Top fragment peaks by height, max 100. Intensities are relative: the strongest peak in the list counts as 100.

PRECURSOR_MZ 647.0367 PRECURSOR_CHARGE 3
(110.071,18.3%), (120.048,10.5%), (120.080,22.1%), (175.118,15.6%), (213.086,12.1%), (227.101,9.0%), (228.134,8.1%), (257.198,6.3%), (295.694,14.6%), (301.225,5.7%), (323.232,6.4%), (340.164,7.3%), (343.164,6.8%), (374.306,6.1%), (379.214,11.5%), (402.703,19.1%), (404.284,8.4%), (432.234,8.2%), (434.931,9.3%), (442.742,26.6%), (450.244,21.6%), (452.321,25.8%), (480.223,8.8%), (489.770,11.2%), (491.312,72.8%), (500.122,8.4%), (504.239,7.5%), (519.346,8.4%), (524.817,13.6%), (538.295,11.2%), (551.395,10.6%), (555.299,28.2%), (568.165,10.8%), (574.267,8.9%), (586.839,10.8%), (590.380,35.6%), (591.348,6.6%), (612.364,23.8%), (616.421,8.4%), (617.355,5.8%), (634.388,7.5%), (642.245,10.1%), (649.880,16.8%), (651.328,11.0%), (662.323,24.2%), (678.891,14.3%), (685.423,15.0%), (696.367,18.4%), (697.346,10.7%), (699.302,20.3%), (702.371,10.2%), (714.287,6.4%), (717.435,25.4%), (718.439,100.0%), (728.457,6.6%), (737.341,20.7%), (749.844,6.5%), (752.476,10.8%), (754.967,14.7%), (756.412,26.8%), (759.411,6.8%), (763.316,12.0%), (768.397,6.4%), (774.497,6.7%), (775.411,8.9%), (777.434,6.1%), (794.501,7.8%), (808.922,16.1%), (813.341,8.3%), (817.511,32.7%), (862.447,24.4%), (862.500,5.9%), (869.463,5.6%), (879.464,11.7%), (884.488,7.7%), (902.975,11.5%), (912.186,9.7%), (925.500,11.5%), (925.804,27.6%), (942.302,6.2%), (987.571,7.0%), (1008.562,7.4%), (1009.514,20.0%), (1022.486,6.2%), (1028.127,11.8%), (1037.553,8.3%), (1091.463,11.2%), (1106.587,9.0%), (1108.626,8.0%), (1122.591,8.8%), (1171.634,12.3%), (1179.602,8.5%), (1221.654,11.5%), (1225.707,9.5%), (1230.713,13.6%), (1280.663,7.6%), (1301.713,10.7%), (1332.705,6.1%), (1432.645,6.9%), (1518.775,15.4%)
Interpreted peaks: {"175.118": "y1", "450.244": "y3", "662.323": "y5", "775.411": "y6", "862.447": "y7", "1009.514": "y8", "1122.591": "y9", "1221.654": "y10", "491.312": "b2", "590.380": "b3", "718.439": "b4", "817.511": "b5", "432.234": "y3-H2O", "1332.705": "y11-NH3", "120.080": "F immonium"}
Top candidate: [TMTpro]-SVVQVLFSIPDFQR
Confidence in the match: secure, 99%
PTMs: a TMTpro tag on the N-terminus | Formula: C84[13C]7H144N20[15N]2O24 | Precursor mass error: -0.9 ppm | Intensity explained: 30% | Taxon: Homo sapiens | Measured neutral mass: 1938.088 Da

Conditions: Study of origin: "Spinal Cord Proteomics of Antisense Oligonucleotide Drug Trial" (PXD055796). The sample was prepared from Homo sapiens. Sample conditions: run type: fraction series; material: spinal cord tissue; extract: high-pH reversed-phase peptide fraction; fraction: 43. The protease used was trypsin. Recorded with HCD fragmentation (instrument: Orbitrap Astral).